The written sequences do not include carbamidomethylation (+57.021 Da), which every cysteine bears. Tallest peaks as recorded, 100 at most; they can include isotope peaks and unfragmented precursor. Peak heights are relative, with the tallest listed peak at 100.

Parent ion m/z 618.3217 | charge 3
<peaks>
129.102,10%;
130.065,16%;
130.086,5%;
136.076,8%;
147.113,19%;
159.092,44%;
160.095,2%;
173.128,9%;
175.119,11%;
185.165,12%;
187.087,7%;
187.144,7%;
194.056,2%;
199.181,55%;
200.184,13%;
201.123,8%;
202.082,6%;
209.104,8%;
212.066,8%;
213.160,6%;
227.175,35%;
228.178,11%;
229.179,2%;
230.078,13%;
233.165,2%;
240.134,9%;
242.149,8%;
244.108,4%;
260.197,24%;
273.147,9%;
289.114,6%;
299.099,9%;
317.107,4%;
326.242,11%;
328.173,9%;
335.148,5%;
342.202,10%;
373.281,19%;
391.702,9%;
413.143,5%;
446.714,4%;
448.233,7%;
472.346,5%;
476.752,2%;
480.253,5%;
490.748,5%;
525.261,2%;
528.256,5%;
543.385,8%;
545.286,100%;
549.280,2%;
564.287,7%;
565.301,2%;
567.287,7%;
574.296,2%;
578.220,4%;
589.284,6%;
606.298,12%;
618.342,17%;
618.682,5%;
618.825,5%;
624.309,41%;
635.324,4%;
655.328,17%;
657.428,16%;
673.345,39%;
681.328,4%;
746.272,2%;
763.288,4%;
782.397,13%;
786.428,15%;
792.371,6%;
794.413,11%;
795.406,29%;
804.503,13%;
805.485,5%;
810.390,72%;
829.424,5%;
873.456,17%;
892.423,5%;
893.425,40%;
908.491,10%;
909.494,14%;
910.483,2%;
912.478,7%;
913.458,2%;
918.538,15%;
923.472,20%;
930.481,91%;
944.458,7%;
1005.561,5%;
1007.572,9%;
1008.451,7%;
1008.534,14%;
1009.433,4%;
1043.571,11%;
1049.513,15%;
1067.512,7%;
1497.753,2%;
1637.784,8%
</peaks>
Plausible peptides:
1. HALSASGWLGSLQPLCR [0.99]
Chemical formula: C81H129N25O23S
Mass error: +1.0 ppm
Matched intensity: 48%
Cleavages seen: 13 of 16
Residues whose order the peaks leave open: H1-A2, L3-A5
Peak labels:
mz,ion
545.29,y4
930.48,y8
810.39,b8
159.09,Imm-W
624.31,b7
673.35,y5
923.47,b9
873.46,y7
786.43,y6
1049.51,b11-H2O
782.40,a8
606.30,b7-H2O
175.12,y1
1043.57,y9
273.15,y4^2
173.13,int. LS-CO
201.12,int. LS
242.15,int. LQ
209.10,b2
912.48,y8-H2O
567.29,b6
448.23,y3
1067.51,b11
792.37,b8-H2O
480.25,b5
335.15,y2
528.26,y4-NH3
490.75,b10^2
244.11,int. GW
635.32,y11-NH3^2
913.46,y8-NH3
525.26,b11-H2O^2
160.10,Imm-W+i
549.28,b6-H2O

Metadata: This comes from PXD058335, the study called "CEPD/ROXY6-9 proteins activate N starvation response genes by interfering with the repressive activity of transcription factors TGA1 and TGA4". Origin (species): Arabidopsis thaliana. Digested with trypsin. Source instrument: Q Exactive HF. Charge deconvolution was applied to those fragments whose charge was readable.